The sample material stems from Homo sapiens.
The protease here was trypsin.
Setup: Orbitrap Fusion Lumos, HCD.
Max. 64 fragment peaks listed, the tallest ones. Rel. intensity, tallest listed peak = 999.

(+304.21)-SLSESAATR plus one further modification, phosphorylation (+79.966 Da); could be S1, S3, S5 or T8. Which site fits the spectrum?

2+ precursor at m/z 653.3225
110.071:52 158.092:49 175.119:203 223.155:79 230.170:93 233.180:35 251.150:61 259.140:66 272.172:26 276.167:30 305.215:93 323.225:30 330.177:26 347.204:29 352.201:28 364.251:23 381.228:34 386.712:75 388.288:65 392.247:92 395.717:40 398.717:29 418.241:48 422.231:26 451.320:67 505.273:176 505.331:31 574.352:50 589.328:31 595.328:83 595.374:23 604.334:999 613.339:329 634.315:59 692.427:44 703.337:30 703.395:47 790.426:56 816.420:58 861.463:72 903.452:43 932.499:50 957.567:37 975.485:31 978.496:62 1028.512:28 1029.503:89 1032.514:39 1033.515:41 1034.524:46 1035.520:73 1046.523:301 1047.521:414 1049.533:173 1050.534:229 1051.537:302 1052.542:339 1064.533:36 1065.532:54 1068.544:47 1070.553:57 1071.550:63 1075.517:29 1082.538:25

The signal assigned to b1+ at 392.247 and b2+ at 505.331 is compatible with S3 and not with S1. The ions y5+ at 505.273 and y6+ at 634.315 fit S3 and not S5. The modification must be on S3, not on T8, to fit y4+ at 418.241, y5+ at 505.273 and y6+ at 634.315. It is on S3, making the peptide (+304.21)-SLS(+79.97)ESAATR.

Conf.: 99%
Peaks accounted for: {"y1+ +R": 175.12, "y2+ +T": 276.17, "y3+ +A": 347.20, "y4+ +A": 418.24, "y5+ +S": 505.27, "y6+ +E": 634.32, "b1+ +(+304.21)-S": 392.25, "b2+ +L": 505.33, "y1-NH3+": 158.09, "y2-NH3+": 259.14, "y3-NH3+": 330.18, "y7-H3PO4+": 703.34, "y8-H3PO4+": 816.42, "b3-H3PO4+": 574.35, "b4-H3PO4+": 703.40, "b5-H3PO4+": 790.43, "b6-H3PO4+": 861.46, "b7-H3PO4+": 932.50, "a1+": 364.25, "precursor-H3PO4++": 604.33, "tag ion": 305.22}